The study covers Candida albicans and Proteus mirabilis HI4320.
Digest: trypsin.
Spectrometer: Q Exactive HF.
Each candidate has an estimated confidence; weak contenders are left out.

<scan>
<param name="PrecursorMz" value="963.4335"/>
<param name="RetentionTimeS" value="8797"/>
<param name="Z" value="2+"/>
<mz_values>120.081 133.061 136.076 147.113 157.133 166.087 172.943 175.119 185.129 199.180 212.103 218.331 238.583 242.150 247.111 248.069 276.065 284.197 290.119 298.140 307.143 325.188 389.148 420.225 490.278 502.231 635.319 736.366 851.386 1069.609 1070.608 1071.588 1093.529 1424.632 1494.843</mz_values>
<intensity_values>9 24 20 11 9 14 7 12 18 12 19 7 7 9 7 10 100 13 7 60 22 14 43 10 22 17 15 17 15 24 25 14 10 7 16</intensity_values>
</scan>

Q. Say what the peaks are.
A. y1+ +K (147.113), y2+ +C[Carbamidomethyl] (307.143), y3+ +L (420.225), y6+ +GGT (635.319), y7+ +T (736.366), y8+ +D (851.386), y13+ (1424.632), b2+ +DC[Carbamidomethyl] (276.065), b3+ +I (389.148), b4+ +L (502.231), y2-NH3+ (290.119), a2+ (248.069)

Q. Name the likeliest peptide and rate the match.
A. DC[Carbamidomethyl]ILVDDMIDTGGTLC[Carbamidomethyl]K
Conf.: almost certain
Also possible: n/a

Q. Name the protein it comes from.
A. Ribose-phosphate pyrophosphokinase (prsA, B4EVR3, Proteus mirabilis), residues 215 to 231.

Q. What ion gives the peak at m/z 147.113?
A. The ion y1+ gives the peak at m/z 147.113; it corresponds to the last residue (K), charge 1+.

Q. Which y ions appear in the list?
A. y1, y2, y3, y6, y7, y8 and y13.

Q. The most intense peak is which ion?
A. The annotation at m/z 276.065 is b2+, which stands for the first 2 residues (DC), charge 1+.